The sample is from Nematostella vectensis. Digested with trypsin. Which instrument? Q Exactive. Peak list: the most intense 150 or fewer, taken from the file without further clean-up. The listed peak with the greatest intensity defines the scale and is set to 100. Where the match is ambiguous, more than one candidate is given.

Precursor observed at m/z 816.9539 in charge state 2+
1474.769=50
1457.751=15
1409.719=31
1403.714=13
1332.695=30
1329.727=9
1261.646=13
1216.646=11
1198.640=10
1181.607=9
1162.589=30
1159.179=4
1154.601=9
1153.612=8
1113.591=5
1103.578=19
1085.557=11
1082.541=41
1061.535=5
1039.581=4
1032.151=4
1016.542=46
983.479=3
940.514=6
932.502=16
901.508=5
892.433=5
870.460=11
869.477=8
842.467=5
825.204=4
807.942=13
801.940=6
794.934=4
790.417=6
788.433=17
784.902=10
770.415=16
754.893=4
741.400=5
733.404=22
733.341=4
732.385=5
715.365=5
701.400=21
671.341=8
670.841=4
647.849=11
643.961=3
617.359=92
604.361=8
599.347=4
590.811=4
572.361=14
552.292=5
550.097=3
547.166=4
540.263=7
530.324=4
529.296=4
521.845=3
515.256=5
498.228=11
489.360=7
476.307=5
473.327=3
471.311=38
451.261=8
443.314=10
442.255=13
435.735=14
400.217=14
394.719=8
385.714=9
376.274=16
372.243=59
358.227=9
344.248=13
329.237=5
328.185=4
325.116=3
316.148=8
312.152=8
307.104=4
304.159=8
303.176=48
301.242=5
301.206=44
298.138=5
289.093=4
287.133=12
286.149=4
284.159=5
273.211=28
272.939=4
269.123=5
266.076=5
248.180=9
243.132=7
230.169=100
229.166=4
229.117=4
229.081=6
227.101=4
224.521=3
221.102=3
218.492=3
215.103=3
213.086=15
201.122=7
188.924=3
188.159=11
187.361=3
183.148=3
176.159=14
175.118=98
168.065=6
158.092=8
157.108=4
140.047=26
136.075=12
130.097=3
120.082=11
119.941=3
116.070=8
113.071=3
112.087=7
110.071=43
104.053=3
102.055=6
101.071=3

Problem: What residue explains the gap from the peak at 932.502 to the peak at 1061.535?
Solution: With a residue mass of 129.043, glutamate (E) matches the gap of 129.033.

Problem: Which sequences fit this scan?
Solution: (+229.16)-AAVTESLDSLIER
Estimated confidence: firm
Other possibilities: -

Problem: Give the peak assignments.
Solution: 175.118 = y1+ +R; 304.159 = y2+ +E; 530.324 = y4+ +LI; 617.359 = y5+ +S; 732.385 = y6+ +D; 932.502 = y8+ +SL; 1061.535 = y9+ +E; 1162.589 = y10+ +T; 1332.695 = y12+ +AV; 301.206 = b1+ +(+229.16)-A; 372.243 = b2+ +A; 471.311 = b3+ +V; 572.361 = b4+ +T; 701.400 = b5+ +E; 788.433 = b6+ +S; 901.508 = b7+ +L; 1016.542 = b8+ +D; 1103.578 = b9+ +S; 1216.646 = b10+ +L; 157.108 = y1-H2O+; 158.092 = y1-NH3+; 286.149 = y2-H2O+; 287.133 = y2-NH3+; 400.217 = y3-NH3+; 599.347 = y5-H2O+; 715.365 = y6-NH3+; 770.415 = b6-H2O+; 1085.557 = b9-H2O+; 1198.640 = b10-H2O+; 273.211 = a1+; 344.248 = a2+; 443.314 = a3+; 807.942 = prec-H2O++; 201.122 = int. VT; 229.117 = int. LD; 243.132 = int. IE; 298.138 = int. SLD-H2O; 316.148 = int. SLD; 102.055 = Imm-E; 112.087 = Imm-R-NH3; 230.169 = cleaved tag

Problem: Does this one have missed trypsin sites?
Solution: Count: 0.

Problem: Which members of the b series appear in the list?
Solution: b1, b2, b3, b4, b5, b6, b7, b8, b9 and b10.

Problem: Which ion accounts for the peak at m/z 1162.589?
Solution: Ion: y10+. m/z: 1162.589. Corresponds to the last 10 residues (TESLDSLIER), charge 1+.

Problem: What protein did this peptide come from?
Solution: Uncharacterized protein (NEMVEDRAFT_v1g241568, A7RYH8), residues 83 to 95.